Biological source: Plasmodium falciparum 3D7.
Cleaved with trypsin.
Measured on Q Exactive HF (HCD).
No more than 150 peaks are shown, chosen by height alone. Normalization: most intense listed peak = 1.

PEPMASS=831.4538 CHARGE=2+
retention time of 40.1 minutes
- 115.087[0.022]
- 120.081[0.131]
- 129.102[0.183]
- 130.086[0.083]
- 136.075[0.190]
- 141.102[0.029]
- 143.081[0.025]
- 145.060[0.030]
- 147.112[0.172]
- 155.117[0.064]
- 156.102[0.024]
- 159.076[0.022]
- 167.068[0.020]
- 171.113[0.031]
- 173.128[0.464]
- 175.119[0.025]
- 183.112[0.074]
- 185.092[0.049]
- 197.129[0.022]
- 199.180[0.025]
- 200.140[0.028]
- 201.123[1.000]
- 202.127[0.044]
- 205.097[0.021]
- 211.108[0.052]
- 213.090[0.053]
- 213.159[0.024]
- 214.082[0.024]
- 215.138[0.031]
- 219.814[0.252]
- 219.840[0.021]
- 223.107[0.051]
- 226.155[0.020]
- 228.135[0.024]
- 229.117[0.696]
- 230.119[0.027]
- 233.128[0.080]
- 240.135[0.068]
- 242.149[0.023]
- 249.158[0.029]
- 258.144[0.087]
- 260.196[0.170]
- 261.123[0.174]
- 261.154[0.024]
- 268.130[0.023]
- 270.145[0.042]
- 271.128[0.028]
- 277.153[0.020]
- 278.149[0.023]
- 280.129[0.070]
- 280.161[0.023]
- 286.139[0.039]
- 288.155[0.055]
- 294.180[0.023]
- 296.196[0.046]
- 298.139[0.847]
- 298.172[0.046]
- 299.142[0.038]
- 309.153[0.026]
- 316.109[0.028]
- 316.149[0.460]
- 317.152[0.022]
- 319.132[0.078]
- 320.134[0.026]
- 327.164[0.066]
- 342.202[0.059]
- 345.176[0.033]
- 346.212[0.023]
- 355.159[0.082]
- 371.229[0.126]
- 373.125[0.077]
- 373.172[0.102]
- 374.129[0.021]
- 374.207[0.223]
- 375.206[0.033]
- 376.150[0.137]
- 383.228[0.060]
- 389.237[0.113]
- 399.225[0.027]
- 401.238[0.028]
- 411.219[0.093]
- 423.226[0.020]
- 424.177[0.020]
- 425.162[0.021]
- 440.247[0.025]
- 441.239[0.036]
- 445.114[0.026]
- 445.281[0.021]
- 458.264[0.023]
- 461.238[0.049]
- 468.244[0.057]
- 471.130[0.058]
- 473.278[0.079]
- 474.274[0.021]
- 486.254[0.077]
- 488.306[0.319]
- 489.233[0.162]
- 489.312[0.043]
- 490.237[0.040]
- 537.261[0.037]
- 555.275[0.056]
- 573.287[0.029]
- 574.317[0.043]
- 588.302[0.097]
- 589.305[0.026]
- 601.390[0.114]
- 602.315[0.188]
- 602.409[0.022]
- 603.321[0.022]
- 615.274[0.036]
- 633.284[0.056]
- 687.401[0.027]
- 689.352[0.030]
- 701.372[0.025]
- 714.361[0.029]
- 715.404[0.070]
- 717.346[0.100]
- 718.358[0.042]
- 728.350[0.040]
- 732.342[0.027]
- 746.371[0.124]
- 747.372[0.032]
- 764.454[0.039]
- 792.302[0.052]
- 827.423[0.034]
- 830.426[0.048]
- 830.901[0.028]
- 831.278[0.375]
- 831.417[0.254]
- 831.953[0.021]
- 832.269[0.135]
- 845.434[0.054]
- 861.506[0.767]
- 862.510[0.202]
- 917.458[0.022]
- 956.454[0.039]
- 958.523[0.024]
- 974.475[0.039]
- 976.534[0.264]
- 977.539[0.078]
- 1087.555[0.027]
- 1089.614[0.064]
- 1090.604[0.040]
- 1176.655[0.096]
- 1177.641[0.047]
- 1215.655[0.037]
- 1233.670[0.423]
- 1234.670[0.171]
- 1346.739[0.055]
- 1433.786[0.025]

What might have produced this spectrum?
DLSIGSIDPYIVELK (0.99)

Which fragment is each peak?
147.112 y1 +K, 260.196 y2 +L, 389.237 y3 +E, 488.306 y4 +V, 601.390 y5 +I, 764.454 y6 +Y, 861.506 y7 +P, 976.534 y8 +D, 1089.614 y9 +I, 1176.655 y10 +S, 1233.670 y11 +G, 1433.786 y13 +SI, 229.117 b2 +DL, 316.149 b3 +S, 486.254 b5 +IG, 573.287 b6 +S, 129.102 y1-H2O, 130.086 y1-NH3, 371.229 y3-H2O, 958.523 y8-H2O, 1215.655 y11-H2O, 211.108 b2-H2O, 298.139 b3-H2O, 411.219 b4-H2O, 468.244 b5-H2O, 555.275 b6-H2O, 201.123 a2, 288.155 a3, 145.060 internal GS, 171.113 internal IG, 213.159 internal IV, 233.128 internal PY-CO, 240.135 internal SIG-H2O, 249.158 internal YI-CO, 258.144 internal SIG, 261.123 internal PY, 277.153 internal YI, 342.202 internal IVE, 345.176 internal SIGS, 373.172 internal GSID, 374.207 internal PYI, 376.150 internal DPY, 473.278 internal PYIV, 489.233 internal IDPY, 602.315 internal PYIVE, 715.404 internal PYIVEL, 136.075 imm Y, 202.127 a2 iso1, 230.119 b2 iso1, 299.142 b3-H2O iso1, 317.152 b3 iso1, 489.312 y4 iso1, 490.237 internal IDPY iso1, 603.321 internal PYIVE iso1, 862.510 y7 iso1, 977.539 y8 iso1, 1234.670 y11 iso1

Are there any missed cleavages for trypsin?
No site was missed.

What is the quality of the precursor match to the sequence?
Theory gives m/z 831.4535; the error is then +0.4 ppm.

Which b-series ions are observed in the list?
b2, b3, b5 and b6.